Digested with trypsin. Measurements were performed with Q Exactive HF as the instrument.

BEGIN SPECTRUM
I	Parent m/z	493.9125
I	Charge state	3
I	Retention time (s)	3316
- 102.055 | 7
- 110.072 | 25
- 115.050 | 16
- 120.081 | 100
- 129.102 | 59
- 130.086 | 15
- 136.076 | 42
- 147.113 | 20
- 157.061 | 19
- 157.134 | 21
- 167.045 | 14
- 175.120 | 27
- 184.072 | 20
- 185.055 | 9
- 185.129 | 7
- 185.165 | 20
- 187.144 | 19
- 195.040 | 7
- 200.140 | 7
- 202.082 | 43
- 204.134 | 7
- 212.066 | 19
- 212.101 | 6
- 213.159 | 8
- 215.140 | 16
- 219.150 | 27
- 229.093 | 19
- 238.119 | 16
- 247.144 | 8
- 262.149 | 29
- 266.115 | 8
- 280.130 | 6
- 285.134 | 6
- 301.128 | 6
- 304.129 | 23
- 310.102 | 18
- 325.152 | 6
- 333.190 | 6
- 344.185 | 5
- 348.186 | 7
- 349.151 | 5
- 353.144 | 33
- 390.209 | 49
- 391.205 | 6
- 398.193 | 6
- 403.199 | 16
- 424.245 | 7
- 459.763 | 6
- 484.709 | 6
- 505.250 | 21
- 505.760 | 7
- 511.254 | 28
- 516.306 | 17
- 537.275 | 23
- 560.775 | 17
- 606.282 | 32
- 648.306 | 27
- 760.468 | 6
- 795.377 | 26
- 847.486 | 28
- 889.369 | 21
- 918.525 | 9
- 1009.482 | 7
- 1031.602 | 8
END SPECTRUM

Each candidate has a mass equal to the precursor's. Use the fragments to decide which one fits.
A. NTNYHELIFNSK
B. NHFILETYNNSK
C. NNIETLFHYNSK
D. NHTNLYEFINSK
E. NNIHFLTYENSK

C fits best. The counts of b and y ions that match are 2 for A, 2 for B, 8 for C, 2 for D and 3 for E.

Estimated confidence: 0.99
Peaks accounted for: 102.055 is immonium E | 110.072 is immonium H | 120.081 is immonium F | 129.102 is y1-H2O+ | 130.086 is y1-NH3+ | 136.076 is immonium Y | 147.113 is y1+ | 212.066 is b2-NH3+ | 229.093 is b2+ | 325.152 is b3-NH3+ | 348.186 is y3+ | 398.193 is y6++ | 505.250 is y8++ | 511.254 is y4+ | 560.775 is y9-H2O++ | 648.306 is y5+ | 795.377 is y6+
Further peaks fit a co-eluting peptide: SNFVLASSLKEVGK (3+, m/z 493.61): 202.082 is b2+ | 204.134 is y2+ | 349.151 is b3+ | 847.486 is y8+ | 918.525 is y9+ | 1031.602 is y10+